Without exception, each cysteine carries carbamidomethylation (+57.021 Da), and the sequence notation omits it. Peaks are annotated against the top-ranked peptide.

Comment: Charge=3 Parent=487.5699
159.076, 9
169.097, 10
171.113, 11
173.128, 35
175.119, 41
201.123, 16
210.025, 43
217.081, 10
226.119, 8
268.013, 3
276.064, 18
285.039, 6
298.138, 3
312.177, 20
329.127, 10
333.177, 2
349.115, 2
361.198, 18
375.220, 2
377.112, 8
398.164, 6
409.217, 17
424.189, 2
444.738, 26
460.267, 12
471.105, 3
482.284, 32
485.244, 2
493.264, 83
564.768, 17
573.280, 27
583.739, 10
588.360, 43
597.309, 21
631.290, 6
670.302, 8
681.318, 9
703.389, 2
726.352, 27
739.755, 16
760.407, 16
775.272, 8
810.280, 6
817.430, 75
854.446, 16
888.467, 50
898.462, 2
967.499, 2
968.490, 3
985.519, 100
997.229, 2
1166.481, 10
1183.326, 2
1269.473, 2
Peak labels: 175.119 = y1 | 361.198 = y2 | 460.267 = y3 | 588.360 = y4 | 703.389 = y5 | 760.407 = y6 | 817.430 = y7 | 409.217 = y7^2+ | 888.467 = y8 | 444.738 = y8^2+ | 985.519 = y9 | 493.264 = y9^2+ | 573.280 = y10^2+ | 681.318 = y12^2+ | 201.123 = b2 | 968.490 = y9-NH3 | 564.768 = y10-NH3^2+ | 298.138 = b3-H2O | 173.128 = a2 | 169.097 = PA internal | 217.081 = TD internal | 226.119 = PAG internal | 276.064 = DC internal | 329.127 = CPA internal | 377.112 = TDC internal | 398.164 = PAGGD internal
Candidates: {"VTDCPAGGDKVWR": 0.99}
Mods: only the fixed ones
Formula: C62H97N19O20S
Monoisotopic mass: 1459.6878 Da
Mass error: +0.0 ppm
Share of listed intensity explained: 71%
Cleavages seen: 12 of 12
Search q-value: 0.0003
Source protein: Kininogen (LOC106584303, A0A1S3PBB7)
Location: 88-100
Taxon: Salmo salar
Order not fixed by the main ion series: none

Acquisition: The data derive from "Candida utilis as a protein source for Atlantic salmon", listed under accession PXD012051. Taxonomy: Salmo salar. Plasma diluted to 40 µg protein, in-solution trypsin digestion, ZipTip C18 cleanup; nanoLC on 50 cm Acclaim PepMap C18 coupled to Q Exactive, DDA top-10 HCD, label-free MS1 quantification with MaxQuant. Conditions of this sample: material: blood plasma. Digestion was done with trypsin. Run on Q Exactive.